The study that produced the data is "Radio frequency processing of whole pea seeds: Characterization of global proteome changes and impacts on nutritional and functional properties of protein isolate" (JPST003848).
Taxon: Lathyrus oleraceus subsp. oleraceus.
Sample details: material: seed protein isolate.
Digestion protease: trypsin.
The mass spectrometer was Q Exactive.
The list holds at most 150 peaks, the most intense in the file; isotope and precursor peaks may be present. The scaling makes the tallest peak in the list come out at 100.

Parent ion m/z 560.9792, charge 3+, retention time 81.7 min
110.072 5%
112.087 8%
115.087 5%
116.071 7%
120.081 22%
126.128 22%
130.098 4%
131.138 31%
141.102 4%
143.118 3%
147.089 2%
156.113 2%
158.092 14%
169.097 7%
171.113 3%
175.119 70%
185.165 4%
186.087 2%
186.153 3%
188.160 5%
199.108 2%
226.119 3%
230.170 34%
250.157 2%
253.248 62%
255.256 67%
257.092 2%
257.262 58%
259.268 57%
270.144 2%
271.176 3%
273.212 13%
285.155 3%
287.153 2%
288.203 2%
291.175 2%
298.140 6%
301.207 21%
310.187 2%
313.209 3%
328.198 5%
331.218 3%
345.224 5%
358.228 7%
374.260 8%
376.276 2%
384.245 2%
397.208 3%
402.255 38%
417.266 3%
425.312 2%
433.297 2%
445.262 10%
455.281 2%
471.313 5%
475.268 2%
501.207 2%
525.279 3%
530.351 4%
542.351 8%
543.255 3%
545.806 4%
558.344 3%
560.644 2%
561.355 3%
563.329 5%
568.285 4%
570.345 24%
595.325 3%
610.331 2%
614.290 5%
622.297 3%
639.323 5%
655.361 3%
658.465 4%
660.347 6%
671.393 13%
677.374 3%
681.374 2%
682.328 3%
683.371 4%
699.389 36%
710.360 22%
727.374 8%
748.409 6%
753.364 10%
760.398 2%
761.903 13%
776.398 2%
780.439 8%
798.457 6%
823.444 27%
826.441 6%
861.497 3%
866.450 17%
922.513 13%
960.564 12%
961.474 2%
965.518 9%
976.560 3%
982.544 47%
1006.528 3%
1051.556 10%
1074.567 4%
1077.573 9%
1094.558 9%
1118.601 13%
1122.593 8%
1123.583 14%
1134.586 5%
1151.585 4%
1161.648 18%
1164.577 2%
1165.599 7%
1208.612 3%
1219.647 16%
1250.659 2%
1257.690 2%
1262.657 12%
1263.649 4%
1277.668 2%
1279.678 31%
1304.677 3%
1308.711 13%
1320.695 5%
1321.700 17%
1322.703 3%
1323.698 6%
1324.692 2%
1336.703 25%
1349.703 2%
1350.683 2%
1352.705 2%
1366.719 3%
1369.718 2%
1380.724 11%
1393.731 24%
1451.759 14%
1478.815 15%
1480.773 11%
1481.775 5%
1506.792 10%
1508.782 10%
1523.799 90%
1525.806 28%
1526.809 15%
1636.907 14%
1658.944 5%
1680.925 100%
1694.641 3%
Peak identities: no ion series assigned
Possible identities: unassigned